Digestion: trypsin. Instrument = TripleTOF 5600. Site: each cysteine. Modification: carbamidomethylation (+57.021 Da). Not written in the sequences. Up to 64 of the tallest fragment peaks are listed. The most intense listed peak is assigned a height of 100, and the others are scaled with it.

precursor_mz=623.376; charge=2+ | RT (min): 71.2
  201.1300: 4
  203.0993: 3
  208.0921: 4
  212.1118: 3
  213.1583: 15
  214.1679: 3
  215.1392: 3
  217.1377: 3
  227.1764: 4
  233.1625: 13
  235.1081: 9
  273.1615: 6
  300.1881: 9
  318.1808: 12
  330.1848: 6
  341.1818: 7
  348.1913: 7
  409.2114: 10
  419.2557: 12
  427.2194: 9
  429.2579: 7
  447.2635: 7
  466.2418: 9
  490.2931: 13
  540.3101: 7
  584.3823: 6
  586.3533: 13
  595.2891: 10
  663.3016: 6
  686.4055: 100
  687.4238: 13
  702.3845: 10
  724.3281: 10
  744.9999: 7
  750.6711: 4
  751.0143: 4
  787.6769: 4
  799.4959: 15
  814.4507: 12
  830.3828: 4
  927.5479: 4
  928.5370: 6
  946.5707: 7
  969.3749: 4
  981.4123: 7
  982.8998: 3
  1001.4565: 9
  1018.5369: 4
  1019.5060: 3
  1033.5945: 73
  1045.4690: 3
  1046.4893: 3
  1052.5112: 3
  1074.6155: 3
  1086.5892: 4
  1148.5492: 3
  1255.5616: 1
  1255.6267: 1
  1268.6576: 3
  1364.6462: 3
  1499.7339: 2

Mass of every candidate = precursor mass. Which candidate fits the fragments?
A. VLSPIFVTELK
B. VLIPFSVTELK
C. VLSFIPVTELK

(C)

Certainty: 99%
Peak annotations: 686.4055 y6, 1033.5945 y9, 213.1583 b2, 799.4959 y7, 490.2931 y4, 427.2194 PVTE internal, 235.1081 SF internal, 300.1881 b3, 348.1913 LSF internal, 429.2579 b4-H2O, 447.2635 b4, 946.5707 y8, 330.1848 LSF-H2O internal, 928.5370 y8-H2O